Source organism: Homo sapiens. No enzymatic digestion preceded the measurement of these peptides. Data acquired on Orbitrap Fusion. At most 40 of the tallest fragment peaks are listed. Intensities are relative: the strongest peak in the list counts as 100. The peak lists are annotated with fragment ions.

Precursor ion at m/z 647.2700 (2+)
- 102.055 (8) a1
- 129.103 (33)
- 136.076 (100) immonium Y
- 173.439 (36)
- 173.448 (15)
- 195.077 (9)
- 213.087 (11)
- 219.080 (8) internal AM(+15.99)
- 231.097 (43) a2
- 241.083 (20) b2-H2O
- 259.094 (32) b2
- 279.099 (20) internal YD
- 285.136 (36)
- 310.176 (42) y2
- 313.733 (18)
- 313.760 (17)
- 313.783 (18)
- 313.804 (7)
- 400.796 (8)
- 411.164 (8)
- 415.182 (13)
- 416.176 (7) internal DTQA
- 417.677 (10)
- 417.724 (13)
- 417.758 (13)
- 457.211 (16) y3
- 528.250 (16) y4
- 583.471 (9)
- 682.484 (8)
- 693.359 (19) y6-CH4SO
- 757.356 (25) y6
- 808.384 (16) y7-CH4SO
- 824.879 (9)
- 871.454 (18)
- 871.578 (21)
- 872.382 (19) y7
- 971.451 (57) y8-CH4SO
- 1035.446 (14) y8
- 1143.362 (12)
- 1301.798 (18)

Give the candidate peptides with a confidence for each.
EEYDTQAM(+15.99)KY [high]

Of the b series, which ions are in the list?
b2.

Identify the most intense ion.
m/z 136.076 is assigned as immonium Y, that is, the immonium ion of tyrosine.